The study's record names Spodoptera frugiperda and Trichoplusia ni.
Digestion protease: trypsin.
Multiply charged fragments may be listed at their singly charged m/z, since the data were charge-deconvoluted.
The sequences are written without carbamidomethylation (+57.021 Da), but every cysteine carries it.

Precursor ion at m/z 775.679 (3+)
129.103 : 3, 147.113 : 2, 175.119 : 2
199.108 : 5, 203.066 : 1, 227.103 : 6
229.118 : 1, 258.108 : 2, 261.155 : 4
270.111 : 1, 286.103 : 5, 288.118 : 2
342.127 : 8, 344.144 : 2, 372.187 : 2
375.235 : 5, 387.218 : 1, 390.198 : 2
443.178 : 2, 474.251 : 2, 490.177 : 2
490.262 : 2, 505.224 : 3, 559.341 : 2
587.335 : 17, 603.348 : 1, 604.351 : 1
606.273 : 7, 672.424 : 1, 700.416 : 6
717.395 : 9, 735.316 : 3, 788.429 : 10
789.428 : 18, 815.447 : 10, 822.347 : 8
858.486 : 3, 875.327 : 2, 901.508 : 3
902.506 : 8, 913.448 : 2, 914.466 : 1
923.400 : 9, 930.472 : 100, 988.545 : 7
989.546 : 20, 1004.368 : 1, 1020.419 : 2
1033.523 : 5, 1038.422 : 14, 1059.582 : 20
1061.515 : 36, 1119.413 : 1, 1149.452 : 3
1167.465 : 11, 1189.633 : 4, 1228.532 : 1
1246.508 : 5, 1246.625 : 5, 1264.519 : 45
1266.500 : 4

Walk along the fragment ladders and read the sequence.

The precursor ion (m/z 775.679, charge 3+) has a neutral mass of 2324.015 Da.

Here is the y series, read from the C-terminus and starting from water plus a proton (19.018):
y1 147.113: +128.095 = K
y2 261.155: +114.042 = N
y3 390.198: +129.043 = E
y4 505.224: +115.026 = D
y5 606.273: +101.049 = T
y6 735.316: +129.043 = E
y7 822.347: +87.031 = S
y8 923.400: +101.053 = T
y9 1038.422: +115.022 = D
y10 1167.465: +129.043 = E
y11 1264.519: +97.054 = P
From the last y ion up to MH+: 1060.50 = residues not identified by this step

b series, read from the N-terminus, beginning at a proton (1.007):
b ion 387.218: +386.211 = residues not identified by this step
b ion 474.251: +87.033 = S
b ion 587.335: +113.084 = L/I
b ion 700.416: +113.081 = L/I
b ion 815.447: +115.031 = D
b ion 930.472: +115.025 = D
b ion 1061.515: +131.043 = M

Sequence with mass gaps: [gap 386.211]SLLDDMPEDTSETDENK. Each L may be isoleucine.

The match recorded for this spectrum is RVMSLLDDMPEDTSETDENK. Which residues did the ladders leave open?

Gap 386.211 -> RVM (386.210)
The peptide's calculated mass is 2324.015 Da.

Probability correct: 99%
Peak labels: 129.10 y1-H2O | 147.11 y1 | 199.11 int(PE-CO) | 227.10 int(PE) | 229.12 b4-NH3++ | 261.16 y2 | 342.13 int(PED) | 344.14 int(LDD) | 372.19 y3-H2O | 387.22 b3 | 390.20 y3 | 443.18 int(PEDT) | 474.25 b4 | 505.22 y4 | 559.34 a5 | 587.34 b5 | 606.27 y5 | 672.42 a6 | 700.42 b6 | 735.32 y6 | 815.45 b7 | 822.35 y7 | 913.45 b8-NH3 | 923.40 y8 | 930.47 b8 | 1020.42 y9-H2O | 1033.52 a9 | 1038.42 y9 | 1061.52 b9 | 1149.45 y10-H2O | 1167.47 y10 | 1246.51 y11-H2O | 1264.52 y11